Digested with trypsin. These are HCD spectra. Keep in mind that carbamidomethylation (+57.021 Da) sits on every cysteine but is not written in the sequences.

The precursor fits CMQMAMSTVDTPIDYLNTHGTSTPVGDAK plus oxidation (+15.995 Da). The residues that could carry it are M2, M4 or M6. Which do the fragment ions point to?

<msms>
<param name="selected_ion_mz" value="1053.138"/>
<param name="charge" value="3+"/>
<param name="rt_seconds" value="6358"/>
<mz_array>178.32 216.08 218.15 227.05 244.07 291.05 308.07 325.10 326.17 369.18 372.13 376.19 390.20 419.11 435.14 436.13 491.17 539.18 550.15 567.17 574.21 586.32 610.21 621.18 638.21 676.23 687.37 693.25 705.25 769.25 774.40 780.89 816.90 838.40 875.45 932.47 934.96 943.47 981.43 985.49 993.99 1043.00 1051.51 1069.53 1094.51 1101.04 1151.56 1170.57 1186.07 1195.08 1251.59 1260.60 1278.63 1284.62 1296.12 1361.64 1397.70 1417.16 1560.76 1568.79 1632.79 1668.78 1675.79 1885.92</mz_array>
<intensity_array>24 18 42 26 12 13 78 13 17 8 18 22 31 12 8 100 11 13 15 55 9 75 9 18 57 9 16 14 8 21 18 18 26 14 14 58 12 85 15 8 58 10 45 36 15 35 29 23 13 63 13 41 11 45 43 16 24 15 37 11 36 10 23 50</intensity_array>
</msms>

b2 at 308.07, b3 at 436.13 and y26²⁺ at 1361.64 will fit M2 but will not fit M4. The assignment to M2 agrees with b2 at 308.07, b3 at 436.13 and b5 at 638.21, while the assignment to M6 does not. The location is M2: CM[Oxidation]QMAMSTVDTPIDYLNTHGTSTPVGDAK.

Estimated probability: 99%
What each peak is:
y2	218.15
y4	390.20
y6	586.32
y7	687.37
y8	774.40
y9	875.45
y10	932.47
y11	1069.53
y12	1170.57
y13	1284.62
y14	1397.70
y15	1560.76
y15²⁺	780.89
y16	1675.79
y16²⁺	838.40
y18	1885.92
y18²⁺	943.47
y19²⁺	993.99
y20²⁺	1051.51
y21²⁺	1101.04
y22²⁺	1151.56
y23²⁺	1195.08
y24²⁺	1260.60
y25²⁺	1296.12
y26²⁺	1361.64
b2	308.07
b3	436.13
b4	567.17
b5	638.21
b6	769.25
y18-NH3²⁺	934.96
y19-NH3²⁺	985.49
y20-NH3²⁺	1043.00
y23-H2O²⁺	1186.07
y24-H2O²⁺	1251.59
y27-NH3²⁺	1417.16
b2-CH4SO	244.07
b3-CH4SO	372.13
b3-NH3	419.11
b4-NH3	550.15
b5-CH4SO	574.21
b5-NH3	621.18
b6-CH4SO	705.25
a4	539.18
a5	610.21
int. PID	326.17
int. PVGD	369.18